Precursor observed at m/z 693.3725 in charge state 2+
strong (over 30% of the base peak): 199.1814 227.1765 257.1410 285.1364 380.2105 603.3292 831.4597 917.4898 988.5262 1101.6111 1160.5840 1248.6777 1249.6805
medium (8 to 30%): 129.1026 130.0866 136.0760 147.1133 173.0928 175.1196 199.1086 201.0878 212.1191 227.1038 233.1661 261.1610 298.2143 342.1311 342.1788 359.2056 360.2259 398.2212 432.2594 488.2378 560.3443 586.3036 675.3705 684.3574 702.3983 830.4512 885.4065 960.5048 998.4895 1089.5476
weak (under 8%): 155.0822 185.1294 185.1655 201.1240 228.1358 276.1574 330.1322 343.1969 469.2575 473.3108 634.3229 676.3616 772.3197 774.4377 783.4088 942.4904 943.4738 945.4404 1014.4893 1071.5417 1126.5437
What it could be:
- HFLASQVPFPSR - 99%
Modified residues: none | Elemental formula: C65H96N18O16 | Error: +3.8 ppm | Cleavages seen: 9 of 11 | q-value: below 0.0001 | Species: Zalophus californianus | Order not shown by the fragments: P8-F9, P10-S11
Fragment matches:
y10+	1101.6111
b2+	285.1364
a2+	257.1410
y9+	988.5262
y11+ iso1	1249.6805
b3-H2O+	380.2105
y5+	603.3292
y11+	1248.6777
y8+	917.4898
y1+	175.1196
y3-NH3+	342.1788
y5-NH3+	586.3036
b3+	398.2212
y6+	702.3983
int FL-CO	233.1661
y3+	359.2056
y7+	830.4512
b6+	684.3574
int FL	261.1610
b4+	469.2575
int QV	228.1358
int LA	185.1294
Probable co-eluting peptide: LIAEEGVDSLNVK [z=2] - y1+ 147.1133, b2+ 227.1765, b3+ 298.2143, y3+ 360.2259, y4+ 473.3108, y5+ 560.3443, y6+ 675.3705, y7+ 774.4377, y8+ 831.4597, y9+ 960.5048, y10+ 1089.5476, y11+ 1160.5840

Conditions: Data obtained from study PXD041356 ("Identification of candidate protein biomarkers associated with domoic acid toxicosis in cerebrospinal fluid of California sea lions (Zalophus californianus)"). In terms of species, the sample is from Zalophus californianus. The sample: material: cerebrospinal fluid; setting: stranded animals in rehabilitation, collected post-mortem. The proteins underwent trypsin digestion. The measurements were made on Orbitrap Fusion Lumos.